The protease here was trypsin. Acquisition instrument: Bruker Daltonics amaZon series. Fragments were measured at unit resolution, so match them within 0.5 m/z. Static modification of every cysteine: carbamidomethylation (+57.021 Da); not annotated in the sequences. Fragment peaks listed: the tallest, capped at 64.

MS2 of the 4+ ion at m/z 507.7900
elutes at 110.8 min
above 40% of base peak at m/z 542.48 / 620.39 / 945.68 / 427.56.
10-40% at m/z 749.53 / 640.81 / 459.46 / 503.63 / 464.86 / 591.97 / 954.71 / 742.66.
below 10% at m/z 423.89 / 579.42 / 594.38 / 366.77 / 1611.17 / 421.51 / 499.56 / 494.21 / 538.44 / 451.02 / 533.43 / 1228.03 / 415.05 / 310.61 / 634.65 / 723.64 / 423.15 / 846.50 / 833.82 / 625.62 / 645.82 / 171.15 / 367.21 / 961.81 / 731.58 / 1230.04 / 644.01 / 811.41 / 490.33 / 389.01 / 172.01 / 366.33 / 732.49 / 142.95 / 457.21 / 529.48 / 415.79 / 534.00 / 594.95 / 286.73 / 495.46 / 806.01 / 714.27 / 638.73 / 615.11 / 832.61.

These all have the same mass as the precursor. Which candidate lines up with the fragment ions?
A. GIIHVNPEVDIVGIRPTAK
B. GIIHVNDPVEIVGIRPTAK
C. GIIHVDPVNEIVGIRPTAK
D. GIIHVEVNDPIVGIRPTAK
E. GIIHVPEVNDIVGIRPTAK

Answer: B (GIIHVNDPVEIVGIRPTAK).

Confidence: 99%
Identified fragments: 742.66 is y(7), 954.71 is y(9), 542.48 is y(10)++, 591.97 is y(11)++, 640.81 is y(12)++, 427.56 is y(12)+++, 620.39 is y(17)+++, 171.15 is b(2), 634.65 is b(6), 749.53 is b(7), 846.50 is b(8), 423.89 is b(8)++, 945.68 is b(9), 594.38 is b(11)++, 533.43 is y(10)-H2O++, 731.58 is b(7)-H2O, 503.63 is precursor-H2O++++